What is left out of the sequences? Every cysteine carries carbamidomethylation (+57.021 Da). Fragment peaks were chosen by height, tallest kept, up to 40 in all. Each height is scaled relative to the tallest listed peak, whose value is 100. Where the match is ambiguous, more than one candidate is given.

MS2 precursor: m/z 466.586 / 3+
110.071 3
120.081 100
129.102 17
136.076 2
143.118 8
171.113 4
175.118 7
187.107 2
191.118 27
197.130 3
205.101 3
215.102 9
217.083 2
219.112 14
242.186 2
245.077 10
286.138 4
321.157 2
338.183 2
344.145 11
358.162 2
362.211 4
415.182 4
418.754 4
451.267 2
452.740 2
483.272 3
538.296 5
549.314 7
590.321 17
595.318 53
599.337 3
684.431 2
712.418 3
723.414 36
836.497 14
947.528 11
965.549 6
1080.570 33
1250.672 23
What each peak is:
imm. F: 120.081
imm. Y: 136.076
AV-28 internal: 143.118
AV internal: 171.113
y1: 175.118
VD-28 internal: 187.107
a2: 191.118
VD internal: 215.102
DE-28 internal: 217.083
b2: 219.112
LK internal: 242.186
DE internal: 245.077
AVD internal: 286.138
y2-17: 321.157
y2: 338.183
VDE internal: 344.145
DEL internal: 358.162
y6^2: 362.211
AVDE internal: 415.182
y7^2: 418.754
y3: 451.267
y8^2: 483.272
y4: 538.296
y10^2: 590.321
y5: 595.318
y6: 723.414
y7: 836.497
y8-18: 947.528
y8: 965.549
y9: 1080.570
y11: 1250.672
Call: FAVDELKGSLYR, probability 0.99
Monoisotopic mass: 1396.7351 Da
Share of listed intensity explained: 91%
Cleavages seen: 11 of 11
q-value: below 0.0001
Protein: Vacuolar protein sorting-associated protein (SMACR_09548, A0A8S8ZY54)
Position in protein: 902-913
Residues the ladder does not order: none

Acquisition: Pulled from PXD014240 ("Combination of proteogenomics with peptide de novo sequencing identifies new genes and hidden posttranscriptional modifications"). The sample comes from Sordaria macrospora. Sample conditions: strain: R19027 (wild type); genotype: wild type; genome: PRJNA391581; material: mycelium; time: 7 days; medium: BMM liquid medium; method: trypsin digestion, pH 8. The digestion used trypsin.